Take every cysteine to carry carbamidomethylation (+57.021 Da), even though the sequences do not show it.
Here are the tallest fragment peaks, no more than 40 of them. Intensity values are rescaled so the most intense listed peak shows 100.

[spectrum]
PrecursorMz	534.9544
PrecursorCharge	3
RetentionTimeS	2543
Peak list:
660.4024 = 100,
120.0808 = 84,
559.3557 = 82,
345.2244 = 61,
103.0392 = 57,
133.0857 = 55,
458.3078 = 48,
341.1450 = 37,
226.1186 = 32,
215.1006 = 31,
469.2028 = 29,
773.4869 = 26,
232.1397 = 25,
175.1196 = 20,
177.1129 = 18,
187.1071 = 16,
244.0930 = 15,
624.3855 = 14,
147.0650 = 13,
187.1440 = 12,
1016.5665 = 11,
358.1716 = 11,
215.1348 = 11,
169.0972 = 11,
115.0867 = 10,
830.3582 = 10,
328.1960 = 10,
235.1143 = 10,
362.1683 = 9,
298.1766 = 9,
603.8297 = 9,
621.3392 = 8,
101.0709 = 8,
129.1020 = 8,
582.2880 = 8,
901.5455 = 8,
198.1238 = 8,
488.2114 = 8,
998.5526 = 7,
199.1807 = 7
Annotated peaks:
mz,ion
175.1196,y_1 +R
232.1397,y_2 +G
345.2244,y_3 +I
458.3078,y_4 +L
559.3557,y_5 +T
660.4024,y_6 +T
773.4869,y_7 +L
901.5455,y_8 +Q
1016.5665,y_9 +D
621.3392,y_11++ +PQ
215.1006,b_2 +VD
362.1683,b_3 +F
830.3582,b_7
328.1960,y_3-NH3
998.5526,y_9-H2O
187.1071,a_2
198.1238,internal-PQ-CO
226.1186,internal-PQ
244.0930,internal-QD
341.1450,internal-PQD
469.2028,internal-PQDQ
488.2114,internal-DFPQ
582.2880,internal-PQDQL
101.0709,immonium Q
120.0808,immonium F
Best hit: VDFPQDQLTTLIGR
Match confidence: very high, 99%
Mods: none | Error: +0.0 ppm | Backbone bonds with an ion: 11 of 13 | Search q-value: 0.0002 | From protein: Malate dehydrogenase (MDH2, F6TYW4) | Position in protein: 216-229 | Taxon: Equus caballus | Neutral mass: 1601.841 Da | Residues the ladder does not order: V1-D2, P4-Q5

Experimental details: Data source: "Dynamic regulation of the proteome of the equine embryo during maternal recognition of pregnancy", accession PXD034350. The sample comes from Equus caballus. Recorded for this sample: material: embryo (conceptus). The proteins were cleaved with trypsin. These are HCD spectra acquired on Q Exactive HF.